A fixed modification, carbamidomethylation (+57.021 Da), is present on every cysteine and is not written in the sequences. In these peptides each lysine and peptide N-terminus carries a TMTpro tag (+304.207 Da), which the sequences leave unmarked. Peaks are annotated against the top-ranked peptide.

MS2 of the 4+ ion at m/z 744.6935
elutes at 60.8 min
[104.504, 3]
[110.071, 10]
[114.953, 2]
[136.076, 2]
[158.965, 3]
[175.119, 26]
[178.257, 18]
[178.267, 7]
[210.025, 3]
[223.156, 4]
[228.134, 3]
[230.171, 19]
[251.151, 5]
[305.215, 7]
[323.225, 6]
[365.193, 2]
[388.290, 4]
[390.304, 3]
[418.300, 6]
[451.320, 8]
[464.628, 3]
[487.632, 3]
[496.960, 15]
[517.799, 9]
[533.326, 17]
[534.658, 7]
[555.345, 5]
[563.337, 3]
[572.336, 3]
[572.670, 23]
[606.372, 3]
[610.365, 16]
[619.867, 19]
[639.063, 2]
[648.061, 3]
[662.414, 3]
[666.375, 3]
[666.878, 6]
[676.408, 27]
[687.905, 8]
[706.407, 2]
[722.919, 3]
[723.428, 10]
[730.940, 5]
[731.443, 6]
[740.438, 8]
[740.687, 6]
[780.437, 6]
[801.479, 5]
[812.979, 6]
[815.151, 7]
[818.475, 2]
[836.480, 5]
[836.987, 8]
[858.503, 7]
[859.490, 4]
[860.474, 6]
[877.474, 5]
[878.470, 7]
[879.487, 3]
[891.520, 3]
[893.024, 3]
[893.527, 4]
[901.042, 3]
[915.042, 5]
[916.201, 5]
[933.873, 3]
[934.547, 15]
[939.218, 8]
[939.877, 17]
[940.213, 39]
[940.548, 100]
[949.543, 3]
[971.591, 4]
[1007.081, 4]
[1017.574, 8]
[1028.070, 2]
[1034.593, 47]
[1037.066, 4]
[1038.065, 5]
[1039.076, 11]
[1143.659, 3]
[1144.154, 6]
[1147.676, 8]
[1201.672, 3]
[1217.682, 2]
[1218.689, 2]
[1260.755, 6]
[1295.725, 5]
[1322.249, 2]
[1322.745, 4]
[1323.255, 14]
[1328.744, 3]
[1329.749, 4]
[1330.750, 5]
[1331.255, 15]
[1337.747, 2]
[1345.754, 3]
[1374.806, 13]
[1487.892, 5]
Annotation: y1 at 175.119; y6 at 1034.593; y6++ at 517.799; y7 at 1147.676; y8 at 1260.755; y9 at 1374.806; y9++ at 687.905; y10 at 1487.892; y11++ at 812.979; y16+++ at 815.151; b1 at 418.300; b2 at 533.326; b5++ at 555.345; b6++ at 619.867; b7++ at 676.408; b8+++ at 496.960; b9++ at 801.479; b9+++ at 534.658; b10++ at 858.503; b10+++ at 572.670; b11++ at 915.042; b11+++ at 610.365; b12++ at 971.591; b12+++ at 648.061; b17+++ at 934.547; y6-NH3 at 1017.574; a1 at 390.304; prec-NH3++++ at 740.438; internal-LH-CO at 223.156; internal-IN at 228.134; internal-LH at 251.151; internal-HIN at 365.193; internal-SGKE at 706.407; immonium H at 110.071; cleaved tag at 305.215; prec-NH3++++ iso1 at 740.687
Peptide candidates:
1. LDSGKELHINLIPSKQDR, 0.99
Modifications: only the fixed ones | Molecular formula: C113[13C]21H226N30[15N]6O38 | Theoretical neutral mass: 2974.7385 Da | Explained intensity: 44% | Bond coverage: 11 of 17 | Protein: Heat shock protein HSP 90-alpha (Hsp90aa1, P07901) | Observed mass: 2974.745 Da | Order not fixed by the main ion series: S3-K5, P13-D17

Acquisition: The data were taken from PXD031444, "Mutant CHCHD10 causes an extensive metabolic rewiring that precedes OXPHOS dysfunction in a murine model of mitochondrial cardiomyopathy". Species: Mus musculus. Proteins were proteolysed with trypsin. Acquired on Orbitrap Fusion Lumos with HCD.